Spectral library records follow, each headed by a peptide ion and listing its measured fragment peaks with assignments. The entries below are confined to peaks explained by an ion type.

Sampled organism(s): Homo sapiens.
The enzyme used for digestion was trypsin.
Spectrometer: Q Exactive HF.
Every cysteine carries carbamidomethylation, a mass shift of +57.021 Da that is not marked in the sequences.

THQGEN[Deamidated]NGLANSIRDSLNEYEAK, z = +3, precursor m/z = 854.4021
110.071, 263 (imm H) / 129.102, 322 (y1-H2O) / 130.086, 109 (y1-NH3) / 136.076, 321 (imm Y) / 147.113, 233 (y1) / 200.139, 70 (y2-H2O) / 201.123, 62 (y2-NH3) / 211.119, 133 (a2)
218.150, 318 (y2) / 239.114, 999 (b2) / 329.184, 91 (y3-H2O) / 347.193, 79 (y3) / 367.174, 257 (b3) / 510.258, 112 (y4) / 805.408, 69 (y14++) / 820.723, 112 (y22+++)
890.442, 87 (y16++) / 896.427, 62 (b17-NH3++) / 947.473, 274 (y17++) / 953.454, 89 (y8) / 961.954, 70 (b18++) / 996.481, 73 (y18-NH3++) / 1004.984, 195 (y18++) / 1026.473, 147 (b19++)
1069.511, 82 (y19++) / 1089.497, 73 (y20-NH3++) / 1098.022, 341 (y20++) / 1098.997, 67 (b20-H2O++) / 1108.018, 62 (b20++) / 1153.055, 97 (y21-H2O++) / 1153.539, 396 (y21-NH3++) / 1162.049, 235 (y21++)
1172.531, 64 (b21++)
Conf.: fairly high, 85%
Alternative assignments: THQGENN[Deamidated]GLANSIRDSLNEYEAK (very low, 10%)

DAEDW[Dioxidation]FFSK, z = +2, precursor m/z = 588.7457
120.081, 233 (imm F) / 129.102, 222 (y1-H2O) / 130.086, 111 (y1-NH3) / 147.113, 217 (y1) / 159.077, 999 (a2) / 159.090, 42 (imm W) / 169.061, 27 (b2-H2O) / 173.092, 69 (internal AE-CO)
187.071, 423 (b2) / 201.087, 44 (internal AE) / 216.135, 72 (y2-H2O) / 227.066, 49 (internal ED-H2O) / 234.145, 357 (y2) / 245.076, 35 (internal ED) / 267.149, 34 (internal FF-CO) / 295.145, 33 (internal FF)
298.102, 26 (b3-H2O) / 316.113, 33 (b3) / 334.103, 35 (internal DW[Dioxidation]) / 381.214, 219 (y3) / 528.282, 226 (y4) / 728.339, 53 (y5-H2O) / 746.346, 36 (y5) / 843.363, 53 (y6-H2O)
861.375, 76 (y6) / 972.412, 61 (y7-H2O) / 990.416, 58 (y7)
Conf.: fairly high, 90%